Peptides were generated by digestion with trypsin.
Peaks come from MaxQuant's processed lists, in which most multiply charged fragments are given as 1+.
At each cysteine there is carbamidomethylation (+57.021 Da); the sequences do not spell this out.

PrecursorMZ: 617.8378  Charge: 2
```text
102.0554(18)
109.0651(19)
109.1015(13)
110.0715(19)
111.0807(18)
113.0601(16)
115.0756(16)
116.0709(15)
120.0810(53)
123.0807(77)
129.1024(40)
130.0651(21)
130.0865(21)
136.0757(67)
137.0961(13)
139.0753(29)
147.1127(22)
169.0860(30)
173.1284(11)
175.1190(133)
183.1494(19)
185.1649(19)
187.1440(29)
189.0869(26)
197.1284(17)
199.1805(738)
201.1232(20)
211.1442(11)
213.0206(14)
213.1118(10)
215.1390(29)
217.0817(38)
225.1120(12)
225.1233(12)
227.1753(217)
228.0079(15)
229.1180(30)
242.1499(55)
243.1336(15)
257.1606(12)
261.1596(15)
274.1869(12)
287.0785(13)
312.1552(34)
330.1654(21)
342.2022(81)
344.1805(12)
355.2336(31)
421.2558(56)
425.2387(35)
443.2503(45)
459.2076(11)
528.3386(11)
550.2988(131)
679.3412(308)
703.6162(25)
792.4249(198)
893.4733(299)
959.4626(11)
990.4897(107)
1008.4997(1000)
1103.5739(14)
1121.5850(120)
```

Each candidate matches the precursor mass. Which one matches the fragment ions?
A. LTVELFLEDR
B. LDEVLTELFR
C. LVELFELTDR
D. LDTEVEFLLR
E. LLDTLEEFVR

(E)

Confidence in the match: 99%
Ions assigned: y1 (175.1190), y2 (274.1869), y3 (421.2558), y4 (550.2988), y5 (679.3412), y6 (792.4249), y7 (893.4733), y8 (1008.4997), y9 (1121.5850), b2 (227.1753), b3 (342.2022), b4 (443.2503), y2-17 (257.1606), y8-18 (990.4897), y9-18 (1103.5739), b4-18 (425.2387), a2 (199.1805), internal TL-28 (187.1440), internal DT-28 (189.0869), internal TL-18 (197.1284), internal LD-28 (201.1232), internal TL (215.1390), internal DT (217.0817), internal LE-18 (225.1233), internal LD (229.1180), internal LE (243.1336), internal LDT-18 (312.1552), internal LDT (330.1654), internal TLE (344.1805), internal DTLE (459.2076), imm E (102.0554), imm F (120.0810)